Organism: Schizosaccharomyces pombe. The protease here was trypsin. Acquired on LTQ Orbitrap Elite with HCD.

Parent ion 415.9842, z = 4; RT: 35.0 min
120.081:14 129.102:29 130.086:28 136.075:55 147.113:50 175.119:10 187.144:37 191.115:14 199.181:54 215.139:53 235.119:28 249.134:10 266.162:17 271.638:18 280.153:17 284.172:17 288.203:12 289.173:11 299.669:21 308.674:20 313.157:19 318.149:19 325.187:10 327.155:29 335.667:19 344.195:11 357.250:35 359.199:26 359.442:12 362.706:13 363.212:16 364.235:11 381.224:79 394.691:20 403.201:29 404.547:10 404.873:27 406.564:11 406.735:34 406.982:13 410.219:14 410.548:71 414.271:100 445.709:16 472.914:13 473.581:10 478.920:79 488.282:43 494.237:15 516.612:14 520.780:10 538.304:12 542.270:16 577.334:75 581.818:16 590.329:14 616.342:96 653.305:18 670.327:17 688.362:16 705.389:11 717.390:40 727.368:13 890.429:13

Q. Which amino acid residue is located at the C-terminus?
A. K, lysine.

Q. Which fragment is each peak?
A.
120.081  imm F
129.102  y1-H2O
130.086  y1-NH3
147.113  y1
191.115  y3^2+
199.181  a2
266.162  y2-H2O
284.172  y2
359.442  y12^4+
363.212  y3-H2O
364.235  b3
381.224  y3
478.920  y12^3+
516.612  y13^3+
520.780  y9^2+
538.304  b9-NH3^2+
581.818  b10-NH3^2+
590.329  b10^2+

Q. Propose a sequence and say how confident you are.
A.
1. LIHEKPFLNSTPHK [0.99]